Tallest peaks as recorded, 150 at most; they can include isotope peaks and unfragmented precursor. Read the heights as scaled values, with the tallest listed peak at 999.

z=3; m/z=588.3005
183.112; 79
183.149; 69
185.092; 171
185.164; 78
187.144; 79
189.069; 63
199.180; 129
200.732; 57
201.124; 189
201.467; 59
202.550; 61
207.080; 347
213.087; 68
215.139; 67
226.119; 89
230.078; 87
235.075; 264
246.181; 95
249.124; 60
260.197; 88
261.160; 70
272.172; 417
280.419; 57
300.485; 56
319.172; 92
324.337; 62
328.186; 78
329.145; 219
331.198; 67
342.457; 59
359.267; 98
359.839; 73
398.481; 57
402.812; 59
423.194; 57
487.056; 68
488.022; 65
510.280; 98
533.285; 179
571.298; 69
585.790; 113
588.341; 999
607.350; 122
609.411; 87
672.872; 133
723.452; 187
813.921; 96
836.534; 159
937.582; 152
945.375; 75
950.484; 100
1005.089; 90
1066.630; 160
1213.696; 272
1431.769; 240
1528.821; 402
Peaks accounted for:
- y2 +VK, 246.181
- y3 +I, 359.267
- y5 +HL, 609.411
- y6 +N, 723.452
- y7 +I, 836.534
- y8 +T, 937.582
- y9 +E, 1066.630
- y10 +F, 1213.696
- y10(2+), 607.350
- y11(2+) +M, 672.872
- y12 +S, 1431.769
- y13 +P, 1528.821
- y13(3+), 510.280
- b2 +M[+15.9949]S, 235.075
- a2, 207.080
- int. SP, 185.092
- int. TI-CO, 187.144
- int. TI, 215.139
Peptide: M[+15.9949]SPSMFETINHLIVK
Estimated confidence: 0.99
Also possible: n/a
Formula: C78H127N19O23S2
Monoisotopic mass: 1761.8794 Da
Error: +0.2 ppm
Backbone bonds with an ion: 11 of 14
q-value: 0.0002
Protein: Post-transcriptional regulator MKT1 (MKT1, P40850)
Position in protein: 502-516
Neutral mass: 1761.880 Da

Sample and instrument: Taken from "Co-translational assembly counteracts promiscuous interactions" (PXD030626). Sampled organism(s): Saccharomyces cerevisiae. Sample details: material: affinity pull-down eluate. Protein digestion was performed with trypsin. Analysis was carried out on Orbitrap Fusion Lumos. Multiply charged fragments may be listed at their singly charged m/z, since the data were charge-deconvoluted.